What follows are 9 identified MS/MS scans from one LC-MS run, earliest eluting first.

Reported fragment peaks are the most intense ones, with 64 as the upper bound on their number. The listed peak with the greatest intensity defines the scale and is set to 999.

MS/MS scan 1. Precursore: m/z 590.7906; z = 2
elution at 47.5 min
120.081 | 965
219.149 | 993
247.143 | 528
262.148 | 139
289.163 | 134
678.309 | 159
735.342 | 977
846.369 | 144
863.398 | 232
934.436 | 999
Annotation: 934.44 = y8, 219.15 = a2, 735.34 = y6, 120.08 = F immonium, 247.14 = b2, 863.40 = y7, 846.37 = y7-NH3, 289.16 = y2
Leading candidate: FVAQGPYENR
Estimated confidence: very strong, 99%
Chemical formula: C53H77N15O16 | Precursor mass error: -0.5 ppm | Share of listed intensity explained: 94%

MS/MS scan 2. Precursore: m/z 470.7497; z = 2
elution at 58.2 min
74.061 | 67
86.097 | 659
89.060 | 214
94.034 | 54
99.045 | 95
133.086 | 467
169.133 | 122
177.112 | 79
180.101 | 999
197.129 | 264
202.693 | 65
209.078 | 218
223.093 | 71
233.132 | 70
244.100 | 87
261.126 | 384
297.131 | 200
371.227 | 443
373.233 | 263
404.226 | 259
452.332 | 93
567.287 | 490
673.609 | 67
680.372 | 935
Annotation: 680.37 = y6, 86.10 = L/I immonium, 567.29 = y5, 261.13 = b2, 197.13 = b2-CH4SO, 404.23 = y4, 233.13 = a2, 74.06 = T immonium
Leading candidate: LM[Oxidation]LYTAGR
Estimated confidence: strong, 90%
Chemical formula: C41H69N11O12S | Precursor mass error: +0.1 ppm | Share of listed intensity explained: 47%

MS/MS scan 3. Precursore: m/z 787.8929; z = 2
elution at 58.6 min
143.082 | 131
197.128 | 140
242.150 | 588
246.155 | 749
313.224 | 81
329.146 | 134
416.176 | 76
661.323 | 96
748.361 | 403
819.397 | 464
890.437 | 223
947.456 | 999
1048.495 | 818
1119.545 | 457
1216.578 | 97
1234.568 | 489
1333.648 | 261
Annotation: 947.46 = y11, 1048.50 = y12, 246.16 = y2, 242.15 = b3, 1234.57 = y14, 819.40 = y9, 1119.55 = y13, 748.36 = y8, 1333.65 = y15, 890.44 = y10, 329.15 = internal-AAAD, 143.08 = b2, 661.32 = y7
Leading candidate: AAVVDATGAASSAAADAR
Estimated confidence: very strong, 99%
Chemical formula: C63H107N21O26 | Precursor mass error: +1.0 ppm | Share of listed intensity explained: 94%

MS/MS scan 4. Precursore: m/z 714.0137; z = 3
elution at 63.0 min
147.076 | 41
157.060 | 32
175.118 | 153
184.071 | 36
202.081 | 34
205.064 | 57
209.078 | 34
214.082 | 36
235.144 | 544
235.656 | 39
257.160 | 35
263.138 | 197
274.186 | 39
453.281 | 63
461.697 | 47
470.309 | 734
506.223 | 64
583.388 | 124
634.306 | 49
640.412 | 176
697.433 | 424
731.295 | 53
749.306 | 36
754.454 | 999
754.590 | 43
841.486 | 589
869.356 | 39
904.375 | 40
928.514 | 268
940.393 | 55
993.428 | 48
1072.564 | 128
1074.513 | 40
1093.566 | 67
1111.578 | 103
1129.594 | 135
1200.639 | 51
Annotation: 754.45 = y8, 470.31 = y4, 841.49 = y9, 235.14 = a2, 697.43 = y7, 928.51 = y10, 263.14 = b2, 640.41 = y6, 175.12 = y1, 1129.59 = y13, 1072.56 = y12, 583.39 = y5, 1111.58 = y13-H2O, 453.28 = y4-NH3, 940.39 = b11, 1200.64 = y14, 993.43 = b12-H2O, 274.19 = y2, 869.36 = b10, 235.66 = y4++, 184.07 = internal-GSG-H2O, 257.16 = y2-NH3, 202.08 = internal-GSG
Leading candidate: YVGSGSSSGSAAGGSSSGGGLPVVR
Estimated confidence: very strong, 99%
Chemical formula: C87H142N28O35 | Precursor mass error: +0.0 ppm | Share of listed intensity explained: 89%

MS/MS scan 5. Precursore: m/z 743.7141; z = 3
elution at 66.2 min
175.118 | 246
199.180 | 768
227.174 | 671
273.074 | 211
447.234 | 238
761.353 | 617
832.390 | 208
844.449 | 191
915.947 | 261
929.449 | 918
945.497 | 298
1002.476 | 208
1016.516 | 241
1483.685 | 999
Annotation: 1483.69 = y17, 929.45 = y11, 199.18 = a2, 227.17 = b2, 761.35 = y9, 915.95 = y20++, 175.12 = y1, 447.23 = y5, 832.39 = y10
Leading candidate: ILATPLHPGAAEEPAGGAEGASGR
Estimated confidence: strong, 90%
Chemical formula: C95H153N29O33 | Precursor mass error: +0.9 ppm | Share of listed intensity explained: 81%

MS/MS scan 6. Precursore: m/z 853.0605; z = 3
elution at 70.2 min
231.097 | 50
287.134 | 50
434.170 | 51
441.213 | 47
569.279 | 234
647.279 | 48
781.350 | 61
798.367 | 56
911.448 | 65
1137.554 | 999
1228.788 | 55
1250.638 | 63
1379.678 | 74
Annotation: 1137.55 = y9, 569.28 = y9++, 1379.68 = y11, 911.45 = y7, 1250.64 = y10, 781.35 = y6-NH3, 798.37 = y6, 434.17 = b4, 231.10 = internal-TE, 287.13 = b3, 647.28 = b7
Leading candidate: SAQM[Oxidation]AAAATETEELPEIQQEEHK
Estimated confidence: strong, 90%
Chemical formula: C105H169N29O43S | Precursor mass error: -2.1 ppm | Share of listed intensity explained: 94%

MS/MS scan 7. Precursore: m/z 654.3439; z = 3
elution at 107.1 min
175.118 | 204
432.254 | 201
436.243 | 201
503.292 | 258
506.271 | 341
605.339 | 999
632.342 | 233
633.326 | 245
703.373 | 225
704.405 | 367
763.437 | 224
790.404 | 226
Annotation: 503.29 = y5, 632.34 = y6, 790.40 = y8, 703.37 = y7, 763.44 = b8, 175.12 = y1, 432.25 = y4
Leading candidate: IGAVHSVVFGGFSAEALSGR
Estimated confidence: strong, 90%
Chemical formula: C88H137N25O26 | Precursor mass error: -3.5 ppm | Share of listed intensity explained: 42%

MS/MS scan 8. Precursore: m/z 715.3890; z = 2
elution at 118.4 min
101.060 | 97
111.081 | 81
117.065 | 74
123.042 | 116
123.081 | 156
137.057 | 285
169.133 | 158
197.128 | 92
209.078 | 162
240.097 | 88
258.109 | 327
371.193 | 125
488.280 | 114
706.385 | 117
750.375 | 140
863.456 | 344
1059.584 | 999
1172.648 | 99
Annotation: 1059.58 = y9, 863.46 = y7, 258.11 = b2, 169.13 = internal-PV-CO, 750.38 = y6, 371.19 = b3, 706.39 = p-H2O++, 488.28 = y4, 1172.65 = y10, 197.13 = internal-PV, 240.10 = b2-H2O
Leading candidate: QELPVLFDAELR
Estimated confidence: strong, 90%
Chemical formula: C65H104N16O20 | Precursor mass error: +1.5 ppm | Share of listed intensity explained: 73%

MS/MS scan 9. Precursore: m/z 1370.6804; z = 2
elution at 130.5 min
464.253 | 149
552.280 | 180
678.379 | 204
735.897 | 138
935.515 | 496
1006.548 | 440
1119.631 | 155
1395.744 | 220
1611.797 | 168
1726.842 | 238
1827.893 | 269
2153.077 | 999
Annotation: 2153.08 = y20, 935.52 = y9, 1006.55 = y10, 1827.89 = y17, 1726.84 = y16, 1395.74 = y13, 678.38 = y6, 1611.80 = y15, 1119.63 = y11, 464.25 = y4
Leading candidate: GLSTASAPDLTDTDFELAGTVLTTSTR
Estimated confidence: strong, 90%
Chemical formula: C116H190N30O46 | Precursor mass error: +0.4 ppm | Share of listed intensity explained: 91%

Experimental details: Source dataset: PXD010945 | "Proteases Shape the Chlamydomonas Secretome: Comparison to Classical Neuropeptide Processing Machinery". The biological material was derived from Chlamydomonas reinhardtii. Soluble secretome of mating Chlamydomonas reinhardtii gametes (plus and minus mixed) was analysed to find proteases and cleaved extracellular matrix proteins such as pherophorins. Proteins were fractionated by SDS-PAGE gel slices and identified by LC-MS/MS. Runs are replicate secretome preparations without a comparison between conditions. Conditions of this sample: material: soluble secretome of mating gametes; extract: SDS-PAGE gel slice, tryptic digest. The protein sample was treated with trypsin for digestion. The mass spectrometer was Orbitrap Fusion.